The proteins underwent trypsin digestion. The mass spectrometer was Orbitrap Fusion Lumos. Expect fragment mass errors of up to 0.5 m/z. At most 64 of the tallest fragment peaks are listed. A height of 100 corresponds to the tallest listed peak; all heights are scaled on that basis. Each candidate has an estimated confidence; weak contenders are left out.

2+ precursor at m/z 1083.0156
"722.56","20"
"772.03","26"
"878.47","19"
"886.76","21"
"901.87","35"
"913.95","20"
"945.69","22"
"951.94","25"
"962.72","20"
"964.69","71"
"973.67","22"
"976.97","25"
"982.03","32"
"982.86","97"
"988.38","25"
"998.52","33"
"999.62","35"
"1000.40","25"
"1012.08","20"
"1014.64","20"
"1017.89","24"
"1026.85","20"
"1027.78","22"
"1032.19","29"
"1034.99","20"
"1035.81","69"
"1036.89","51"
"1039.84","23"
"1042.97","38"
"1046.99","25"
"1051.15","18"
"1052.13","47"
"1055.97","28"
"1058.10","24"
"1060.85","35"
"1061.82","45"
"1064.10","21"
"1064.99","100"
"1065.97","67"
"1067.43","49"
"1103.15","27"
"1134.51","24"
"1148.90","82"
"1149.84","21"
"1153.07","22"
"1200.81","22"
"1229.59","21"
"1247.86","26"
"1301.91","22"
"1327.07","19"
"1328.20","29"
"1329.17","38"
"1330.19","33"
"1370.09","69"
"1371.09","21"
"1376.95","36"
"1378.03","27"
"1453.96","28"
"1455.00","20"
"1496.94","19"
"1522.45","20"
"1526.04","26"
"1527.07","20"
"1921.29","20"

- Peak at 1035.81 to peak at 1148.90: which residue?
  A residue mass of 113.08, that of leucine or isoleucine (L/I), matches the observed gap of 113.09.

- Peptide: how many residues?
  The peptide is 19 residues long.

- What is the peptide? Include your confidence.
  1. LSTEDNEEVLAELAEM[+15.9949]EVK [secure, 99%]

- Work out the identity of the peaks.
  722.56 (y6); 964.69 (y8); 999.62 (b9-H2O); 1026.85 (y18++); 1035.81 (y9); 1036.89 (y9 13C); 1148.90 (y10); 1149.84 (y10 13C); 1247.86 (y11); 1376.95 (y12); 1378.03 (y12 13C); 1496.94 (b14-H2O)

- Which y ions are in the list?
  y6, y8, y9, y10, y11, y12 and y18.

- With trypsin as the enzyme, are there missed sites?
  None present.

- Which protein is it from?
  Uncharacterized protein (SELMODRAFT_445321, D8SHM8), residues 146 to 164; number of other genes with the same peptide: 1.